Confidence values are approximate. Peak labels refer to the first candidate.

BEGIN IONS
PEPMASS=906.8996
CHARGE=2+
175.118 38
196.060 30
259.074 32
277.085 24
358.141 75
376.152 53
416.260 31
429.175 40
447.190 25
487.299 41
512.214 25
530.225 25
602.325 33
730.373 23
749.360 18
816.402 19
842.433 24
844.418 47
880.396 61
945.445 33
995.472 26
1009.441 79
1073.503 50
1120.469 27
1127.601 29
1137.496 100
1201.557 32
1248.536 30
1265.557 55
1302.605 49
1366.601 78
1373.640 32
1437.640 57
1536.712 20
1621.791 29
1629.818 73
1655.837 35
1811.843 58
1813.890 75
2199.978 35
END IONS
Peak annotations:
175.118 y1
259.074 b2-H2O
277.085 b2
358.141 b3-H2O
376.152 b3
416.260 y3
429.175 b4-H2O
447.190 b4
487.299 y4
530.225 b5-H2O
602.325 y5
749.360 y6
816.402 y7-CH4SO
880.396 y7
945.445 y8-CH4SO
1009.441 y8
1073.503 y9-CH4SO
1120.469 y9-NH3
1137.496 y9
1201.557 y10-CH4SO
1248.536 y10-NH3
1265.557 y10
1302.605 y11-CH4SO
1366.601 y11
1373.640 y12-CH4SO
1437.640 y12
1536.712 y13
Suggested sequence: EM[Oxidation]VATQQEMM[Oxidation]DAQLR, probable, 95%
Modifications: oxidation on M2 and oxidation on M10; Calculated mass: 1811.7852 Da; Mass error: -0.3 ppm; Explained intensity: 69%; Bond coverage: 12 of 14; Protein: NADH dehydrogenase [ubiquinone] 1 beta subcomplex subunit 7 (NDUFB7, P17568); Position in protein: 38-52; Taxon: Homo sapiens; Measured neutral mass: 1811.785 Da; Order not shown by the fragments: E1-M2, Q13-L14

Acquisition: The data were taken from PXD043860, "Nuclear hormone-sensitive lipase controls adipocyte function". Organism(s): Homo sapiens. Enzyme used for proteolysis: trypsin. Acquisition was done on Q Exactive. The software merged each recognised isotope cluster into one peak at charge 1.